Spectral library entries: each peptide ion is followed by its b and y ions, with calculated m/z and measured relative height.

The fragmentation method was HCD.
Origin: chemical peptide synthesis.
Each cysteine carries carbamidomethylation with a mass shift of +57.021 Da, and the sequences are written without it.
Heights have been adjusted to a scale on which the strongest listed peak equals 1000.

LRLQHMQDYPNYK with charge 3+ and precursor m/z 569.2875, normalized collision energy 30
147.1128[333] y1
310.1761[222] y2
324.7007[611] b5^2+
390.2209[222] b6^2+
454.2502[278] b7^2+
511.3351[333] b4
511.7636[1000] b8^2+
521.2719[444] y4
529.7342[111] y8^2+
593.2953[611] b9^2+
598.2637[111] y9^2+
641.8217[111] b10^2+
648.3940[833] b5
684.3351[333] y5
698.8431[556] b11^2+
779.4345[222] b6
780.3748[111] b12^2+
799.3621[278] y6
907.4930[111] b7
927.4207[389] y7
1022.5200[167] b8
1058.4612[167] y8
1185.5834[167] b9

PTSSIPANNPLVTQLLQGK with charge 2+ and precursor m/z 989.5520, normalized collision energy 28
199.1077[50] b2
204.1343[70] y2
286.1397[90] b3
332.1928[80] y3
373.1718[330] b4
445.2769[70] y4
486.2558[430] b5
558.3610[40] y5
583.3086[20] b6
654.3457[20] b7
686.4196[40] y6
746.9277[380] y14^2+
768.3887[30] b8
787.4672[210] y7
803.4698[50] y15^2+
882.4316[50] b9
886.5356[60] y8
890.5018[20] y17^2+
999.6197[20] y9
1092.5684[20] b11
1096.6725[260] y10
1191.6368[40] b12
1210.7155[90] y11
1292.6844[10] b13
1324.7583[50] y12
1395.7954[40] y13
1492.8481[1000] y14
1605.9323[10] y15

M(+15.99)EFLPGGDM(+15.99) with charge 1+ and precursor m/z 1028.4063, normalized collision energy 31
166.0532[30] y1
277.0853[140] b2
281.0802[20] y2
338.1017[20] y3
395.1231[50] y4
424.1537[270] b3
492.1759[1000] y5
537.2377[20] b4
605.2599[70] y6

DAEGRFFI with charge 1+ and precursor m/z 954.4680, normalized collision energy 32
187.0713[130] b2
279.1703[60] y2
316.1139[110] b3
373.1354[50] b4
426.2387[30] y3
529.2365[300] b5
639.3613[500] y5
676.3049[60] b6
823.3734[60] b7
839.4410[1000] y7

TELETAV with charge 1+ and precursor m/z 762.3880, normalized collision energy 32
118.0863[30] y1
189.1234[80] y2
231.0975[1000] b2
290.1711[70] y3
344.1816[560] b3
473.2242[170] b4
574.2719[30] b5
645.3090[40] b6

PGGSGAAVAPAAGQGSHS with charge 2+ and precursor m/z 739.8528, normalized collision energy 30
155.0815[40] b2
212.1030[80] b3
243.1088[140] y2
299.1350[170] b4
330.1408[60] y3
356.1565[90] b5
387.1623[110] y4
427.1936[330] b6
498.2307[430] b7
572.2423[200] y6
597.2991[380] b8
643.2794[100] y7
668.3362[460] b9
687.3315[70] b17^2+
714.3165[40] y8
811.3693[1000] y9
882.4064[720] y10
981.4749[290] y11
1052.5120[170] y12
1123.5491[50] y13
1180.5706[70] y14

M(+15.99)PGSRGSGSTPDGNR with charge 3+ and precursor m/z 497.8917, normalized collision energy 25
245.0954[77] b2
279.6352[885] y5^2+
330.1590[77] y6^2+
346.1833[154] y3
417.1822[77] b9^2+
445.7018[38] y9^2+
461.2103[115] y4
467.7060[308] b10^2+
558.2631[1000] y5
573.7458[77] b12^2+
595.7791[77] y12^2+
624.2898[654] y13^2+
659.3107[77] y6
672.8162[808] y14^2+
833.3571[77] b9
934.4047[154] b10

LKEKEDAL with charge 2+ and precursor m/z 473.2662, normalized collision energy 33
132.1019[520] y1
203.1390[160] y2
242.1863[180] b2
371.2289[110] b3
372.2003[110] b6^2+
407.7189[240] b7^2+
416.7242[780] y7^2+
499.3239[60] b4
575.3035[210] y5
628.3665[40] b5
704.3461[1000] y6
743.3934[170] b6
814.4305[360] b7
832.4411[590] y7